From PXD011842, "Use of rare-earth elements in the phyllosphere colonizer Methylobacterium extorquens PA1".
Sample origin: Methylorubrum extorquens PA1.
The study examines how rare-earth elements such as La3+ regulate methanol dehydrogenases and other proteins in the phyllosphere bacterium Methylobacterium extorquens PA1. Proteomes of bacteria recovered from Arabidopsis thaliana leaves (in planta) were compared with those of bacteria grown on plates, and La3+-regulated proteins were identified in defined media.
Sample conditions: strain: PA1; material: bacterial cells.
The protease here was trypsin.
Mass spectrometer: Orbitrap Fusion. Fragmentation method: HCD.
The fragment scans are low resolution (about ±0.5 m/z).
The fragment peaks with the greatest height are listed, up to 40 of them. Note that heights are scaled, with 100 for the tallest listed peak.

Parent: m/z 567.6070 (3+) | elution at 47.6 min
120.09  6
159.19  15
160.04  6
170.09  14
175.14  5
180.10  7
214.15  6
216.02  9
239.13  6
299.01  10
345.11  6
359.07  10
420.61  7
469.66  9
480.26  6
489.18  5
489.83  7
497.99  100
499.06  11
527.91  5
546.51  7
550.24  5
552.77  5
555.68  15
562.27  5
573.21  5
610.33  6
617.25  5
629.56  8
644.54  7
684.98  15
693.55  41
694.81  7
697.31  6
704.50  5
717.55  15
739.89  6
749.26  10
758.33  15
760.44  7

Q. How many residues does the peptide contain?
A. 14 amino acid residues.

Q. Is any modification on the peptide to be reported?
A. Modifications to report: none.

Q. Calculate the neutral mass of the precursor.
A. From (m/z − 1.00728) × 3 we get 1699.799 Da.

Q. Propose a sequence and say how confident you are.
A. WEEFDGPPVERPSR
Certainty: secure

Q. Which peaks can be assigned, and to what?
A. y1 (175.14), y3 (359.07), y5 (644.54), y8++ (469.66), y9++ (497.99), y10++ (555.68), y12++ (693.55), y13++ (758.33), y13-H2O++ or y13-NH3++ (749.26), F immonium (120.09), W immonium (159.19)

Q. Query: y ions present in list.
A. y1, y3, y5, y8, y9, y10, y12 and y13.

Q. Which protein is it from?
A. Blue-light-activated histidine kinase (KEC54_04370, A0AAX3WK05), residues 432 to 445 (not unique: other genes encoding it, 2).

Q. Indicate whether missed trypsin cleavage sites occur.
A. The peptide contains none.